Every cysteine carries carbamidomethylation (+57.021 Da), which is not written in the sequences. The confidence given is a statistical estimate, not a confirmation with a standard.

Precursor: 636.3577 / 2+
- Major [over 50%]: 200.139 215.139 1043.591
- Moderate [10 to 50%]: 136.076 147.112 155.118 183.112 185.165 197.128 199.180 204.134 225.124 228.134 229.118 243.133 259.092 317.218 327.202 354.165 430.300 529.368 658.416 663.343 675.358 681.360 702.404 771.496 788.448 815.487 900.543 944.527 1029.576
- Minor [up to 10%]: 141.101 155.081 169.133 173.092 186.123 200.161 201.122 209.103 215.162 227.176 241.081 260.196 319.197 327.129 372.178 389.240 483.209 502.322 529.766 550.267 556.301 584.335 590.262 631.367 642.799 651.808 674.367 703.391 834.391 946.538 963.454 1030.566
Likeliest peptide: ELEELEVILGK (confidence 0.99)
PTMs: none; Monoisotopic mass: 1270.7020 Da; Matched intensity: 29%; Bond coverage: 9 of 10; Measured neutral mass: 1270.701 Da; Order not shown by the fragments: E1-L2
Fragment assignments:
y1 147.112
y2-H2O 186.123
y2 204.134
a2 215.139
b2-H2O 225.124
b2 243.133
y3 317.218
b3-H2O 354.165
b3 372.178
y4 430.300
b4-H2O 483.209
y5 529.368
y6 658.416
y7 771.496
y8 900.543
y9 1029.576
Probable second peptide in the scan: NLVELAELELK/2 at m/z 635.86, with b2 228.134, y2 260.196, b3 327.202, y3 389.240, y4 502.322, y5 631.367, y6 702.404, y7 815.487, y8 944.527, y9 1043.591

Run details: Species: Cricetulus griseus. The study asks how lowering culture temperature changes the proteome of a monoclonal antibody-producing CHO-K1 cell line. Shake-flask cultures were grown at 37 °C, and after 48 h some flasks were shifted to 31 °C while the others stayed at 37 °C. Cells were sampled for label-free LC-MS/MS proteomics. The digestion used trypsin. The spectra come from Orbitrap Eclipse, and fragmentation was by HCD.